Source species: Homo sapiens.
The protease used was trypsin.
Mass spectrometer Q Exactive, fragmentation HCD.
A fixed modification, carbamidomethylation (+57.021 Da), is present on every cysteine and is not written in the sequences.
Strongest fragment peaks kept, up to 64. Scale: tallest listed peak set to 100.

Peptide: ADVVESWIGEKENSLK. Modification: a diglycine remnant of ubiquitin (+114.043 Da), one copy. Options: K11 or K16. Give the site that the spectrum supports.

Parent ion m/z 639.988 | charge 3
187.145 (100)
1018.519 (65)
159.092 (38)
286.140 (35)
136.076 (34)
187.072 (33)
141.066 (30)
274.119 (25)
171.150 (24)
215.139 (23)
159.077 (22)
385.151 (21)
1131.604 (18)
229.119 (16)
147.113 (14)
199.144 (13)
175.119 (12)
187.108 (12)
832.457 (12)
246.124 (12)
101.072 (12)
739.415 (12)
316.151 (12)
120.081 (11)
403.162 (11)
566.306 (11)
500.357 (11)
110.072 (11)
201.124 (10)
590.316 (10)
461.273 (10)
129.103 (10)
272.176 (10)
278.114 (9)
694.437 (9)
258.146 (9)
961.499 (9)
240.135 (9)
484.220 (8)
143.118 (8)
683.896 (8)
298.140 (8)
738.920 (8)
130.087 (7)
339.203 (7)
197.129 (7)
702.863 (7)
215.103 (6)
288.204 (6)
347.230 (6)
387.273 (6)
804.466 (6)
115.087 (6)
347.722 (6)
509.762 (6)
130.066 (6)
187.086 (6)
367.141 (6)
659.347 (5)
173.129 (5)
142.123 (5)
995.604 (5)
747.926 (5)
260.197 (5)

Checked against y1 at 147.113, y3 at 347.230 and y5 at 590.316: K11 fits, no fit for K16. The site is K11: ADVVESWIGEK(+114.04)ENSLK.

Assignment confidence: 90%
Peak labels:
- 129.103: y1-H2O
- 130.087: y1-NH3
- 147.113: y1
- 159.077: a2
- 159.092: imm(W)
- 187.072: b2
- 258.146: a3
- 260.197: y2
- 286.140: b3
- 298.140: int(VES-H2O)
- 316.151: int(VES)
- 347.230: y3
- 385.151: int(ESW-H2O)
- 403.162: int(ESW)
- 461.273: y4
- 509.762: y8²⁺
- 566.306: y9²⁺
- 590.316: y5
- 659.347: y10²⁺
- 702.863: y11²⁺
- 832.457: y6
- 961.499: y7
- 1018.519: y8
- 1131.604: y9